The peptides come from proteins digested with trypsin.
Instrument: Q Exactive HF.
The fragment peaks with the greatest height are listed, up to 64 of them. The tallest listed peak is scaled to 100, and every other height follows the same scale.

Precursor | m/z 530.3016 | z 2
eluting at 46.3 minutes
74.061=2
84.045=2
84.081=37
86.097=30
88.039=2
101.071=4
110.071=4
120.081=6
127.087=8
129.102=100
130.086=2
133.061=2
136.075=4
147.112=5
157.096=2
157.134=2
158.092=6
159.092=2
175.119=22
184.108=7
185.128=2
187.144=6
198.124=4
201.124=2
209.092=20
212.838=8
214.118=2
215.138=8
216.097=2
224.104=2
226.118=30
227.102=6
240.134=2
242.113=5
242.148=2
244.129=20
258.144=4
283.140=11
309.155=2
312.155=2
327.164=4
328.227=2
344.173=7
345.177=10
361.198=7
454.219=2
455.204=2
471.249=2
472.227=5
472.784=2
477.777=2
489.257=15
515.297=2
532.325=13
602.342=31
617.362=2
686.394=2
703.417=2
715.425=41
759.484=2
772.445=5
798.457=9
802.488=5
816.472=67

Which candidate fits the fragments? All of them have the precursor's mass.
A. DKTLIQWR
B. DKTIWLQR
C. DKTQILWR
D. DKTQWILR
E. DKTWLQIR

A - DKTLIQWR. Matched b and y fragment ions: 9 for A, 7 for B, 7 for C, 6 for D and 6 for E.

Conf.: confident
Peak assignments: 816.472 y(6) | 715.425 y(5) | 84.081 imm(K-NH3) | 602.342 y(4) | 226.118 b(2)-H2O | 86.097 imm(L/I) | 175.119 y(1) | 244.129 b(2) | 489.257 y(3) | 345.177 b(3) | 798.457 y(6)-H2O | 215.138 internal TL | 344.173 y(2)-NH3 | 361.198 y(2) | 158.092 y(1)-NH3 | 187.144 internal TL-CO | 227.102 b(2)-NH3 | 472.227 y(3)-NH3 | 327.164 b(3)-H2O | 101.071 imm(Q) | 242.148 internal IQ | 88.039 a(1) | 84.045 imm(Q-NH3) | 471.249 y(3)-H2O | 159.092 imm(W) | 74.061 imm(T) | 472.784 y(7)++